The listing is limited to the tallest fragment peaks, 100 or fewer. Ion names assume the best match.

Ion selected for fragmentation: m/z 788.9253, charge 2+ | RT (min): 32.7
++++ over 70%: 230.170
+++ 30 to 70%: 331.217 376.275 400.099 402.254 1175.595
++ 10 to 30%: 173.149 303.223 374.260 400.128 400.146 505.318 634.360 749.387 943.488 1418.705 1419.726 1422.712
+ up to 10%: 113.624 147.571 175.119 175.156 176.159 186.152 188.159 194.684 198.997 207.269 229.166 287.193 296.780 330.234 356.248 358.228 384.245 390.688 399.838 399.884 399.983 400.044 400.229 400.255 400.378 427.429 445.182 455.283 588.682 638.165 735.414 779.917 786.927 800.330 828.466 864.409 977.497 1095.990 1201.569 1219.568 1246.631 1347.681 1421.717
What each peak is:
| m/z | ion |
|---|---|
| 230.170 | whole tag |
| 303.223 | a1 |
| 331.217 | b1 |
| 374.260 | a2 |
| 376.275 | y1 |
| 384.245 | b2-H2O |
| 402.254 | b2 |
| 505.318 | y2 |
| 634.360 | y3 |
| 749.387 | y4 |
| 779.917 | prec-H2O++ |
| 828.466 | b6 |
| 864.409 | y5 |
| 943.488 | b7 |
| 977.497 | y6 |
| 1175.595 | y8 |
| 1201.569 | b9 |
| 1246.631 | y9 |
ID: [TMT6plex]-TAPTLDDEEK[TMT6plex], high, 99%
Modifications: a TMT 6/10/11-plex tag on the N-terminus and a TMT 6/10/11-plex tag on K10; Theoretical neutral mass: 1575.8398 Da; Precursor error: -2.4 ppm; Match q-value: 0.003; Protein: Marginal zone B- and B1-cell-specific protein (Mzb1, Q561R0); Cleavage: one end was not made by the enzyme; Residues the ladder does not order: P3-T4

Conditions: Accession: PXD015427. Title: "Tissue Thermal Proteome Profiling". The specimen is from Rattus norvegicus. Protease used: trypsin. Peptides were fragmented with HCD and the spectra were recorded on Q Exactive.